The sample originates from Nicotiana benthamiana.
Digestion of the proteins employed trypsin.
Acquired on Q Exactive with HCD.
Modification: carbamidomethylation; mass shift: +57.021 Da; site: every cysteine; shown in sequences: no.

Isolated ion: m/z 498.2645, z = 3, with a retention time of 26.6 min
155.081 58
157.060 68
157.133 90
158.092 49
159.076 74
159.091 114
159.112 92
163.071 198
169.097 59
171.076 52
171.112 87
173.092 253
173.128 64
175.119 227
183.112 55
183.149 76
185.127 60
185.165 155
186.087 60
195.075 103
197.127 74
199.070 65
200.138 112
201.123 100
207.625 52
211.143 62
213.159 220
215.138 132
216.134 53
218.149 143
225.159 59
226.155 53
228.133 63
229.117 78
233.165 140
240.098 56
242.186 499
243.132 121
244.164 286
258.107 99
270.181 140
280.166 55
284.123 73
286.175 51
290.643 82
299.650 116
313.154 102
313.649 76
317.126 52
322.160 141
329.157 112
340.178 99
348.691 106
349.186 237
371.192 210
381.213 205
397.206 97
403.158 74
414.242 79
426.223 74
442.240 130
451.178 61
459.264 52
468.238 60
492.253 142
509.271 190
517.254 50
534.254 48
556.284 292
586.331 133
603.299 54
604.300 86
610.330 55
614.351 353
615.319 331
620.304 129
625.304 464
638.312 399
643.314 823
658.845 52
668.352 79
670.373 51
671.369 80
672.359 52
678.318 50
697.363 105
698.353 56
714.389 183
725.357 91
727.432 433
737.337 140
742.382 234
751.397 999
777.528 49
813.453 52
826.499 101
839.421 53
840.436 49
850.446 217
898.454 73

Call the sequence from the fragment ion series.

With a charge of 3+, the precursor at m/z 498.2645 amounts to 1491.772 Da as a neutral molecule.

y ions in order from the C-terminus, measured from water plus a proton (19.018):
y2 218.149: +199.131 = a gap (could be A + K, in either order)
y3 381.213: +163.064 = Y
y4 509.271: +128.058 = Q
y5 638.312: +129.041 = E
y6 751.397: +113.085 = L/I
Gap from the last y ion to MH+: 741.38 = a gap, not read here

b series | from N-terminus | start H+ (1.007):
b? 329.157: +328.150 = a gap, not read here
b? 442.240: +113.083 = L/I
b? 556.284: +114.044 = N
b? 643.314: +87.030 = S
b? 742.382: +99.068 = V

Result: {328.150}LNSVLEQY{199.131}, incomplete where a mass is shown. I and L are not distinguished.

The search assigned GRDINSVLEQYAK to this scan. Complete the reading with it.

328.150 Da is GRD, whose residues add up to 328.150.
199.131 Da is AK, whose residues add up to 199.132.
Whole peptide: calculated 1491.768 Da, measured 1491.772.

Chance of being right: 0.99
Peak identities: 200.138 (y2-18), 201.123 (y2-17), 218.149 (y2), 313.154 (b6-18(2+)), 313.649 (b6-17(2+)), 322.160 (b6(2+)), 329.157 (b3), 371.192 (internal LEQ), 381.213 (y3), 414.242 (a4), 442.240 (b4), 509.271 (y4), 534.254 (internal LEQY), 556.284 (b5), 615.319 (a6), 620.304 (y5-18), 625.304 (b6-18), 638.312 (y5), 643.314 (b6), 714.389 (a7), 725.357 (b7-17), 742.382 (b7), 751.397 (y6)